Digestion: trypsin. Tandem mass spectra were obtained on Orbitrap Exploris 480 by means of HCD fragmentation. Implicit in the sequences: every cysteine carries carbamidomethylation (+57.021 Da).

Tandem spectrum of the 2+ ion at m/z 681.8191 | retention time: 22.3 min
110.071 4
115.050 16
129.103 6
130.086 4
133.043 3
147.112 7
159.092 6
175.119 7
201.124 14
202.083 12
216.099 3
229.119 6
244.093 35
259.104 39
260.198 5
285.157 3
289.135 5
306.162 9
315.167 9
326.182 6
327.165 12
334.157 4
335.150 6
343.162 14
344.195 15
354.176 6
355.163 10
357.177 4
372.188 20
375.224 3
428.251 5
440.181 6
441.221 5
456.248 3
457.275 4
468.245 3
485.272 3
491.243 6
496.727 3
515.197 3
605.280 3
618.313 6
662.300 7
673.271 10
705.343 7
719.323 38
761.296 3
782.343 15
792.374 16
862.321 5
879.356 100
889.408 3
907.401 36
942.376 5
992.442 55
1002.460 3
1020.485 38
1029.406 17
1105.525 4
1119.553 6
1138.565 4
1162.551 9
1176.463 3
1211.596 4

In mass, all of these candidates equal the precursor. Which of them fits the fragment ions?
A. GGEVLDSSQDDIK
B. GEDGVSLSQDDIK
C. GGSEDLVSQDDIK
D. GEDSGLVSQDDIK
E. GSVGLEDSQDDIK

Option: A; peptide: GGEVLDSSQDDIK.

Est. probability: 0.90
Annotated peaks:
y1 +K 147.112
y2 +I 260.198
y3 +D 375.224
y5 +QD 618.313
y6 +S 705.343
y7 +S 792.374
y8 +D 907.401
y9 +L 1020.485
y10 +V 1119.553
b2 +GG 115.050
b3 +E 244.093
b4 +V 343.162
b5 +L 456.248
y1-H2O 129.103
y1-NH3 130.086
a3 216.099
a4 315.167
a5 428.251
Likely also present: SNGLICGGNGVCR (2+, m/z 682.32): y1 175.119, b2 202.083, b3 259.104, y2 335.150, b4 372.188, b5 485.272, y4 491.243, y5 605.280, y6 662.300, y7 719.323, y8 879.356, y9 992.442, y10 1105.525, y11 1162.551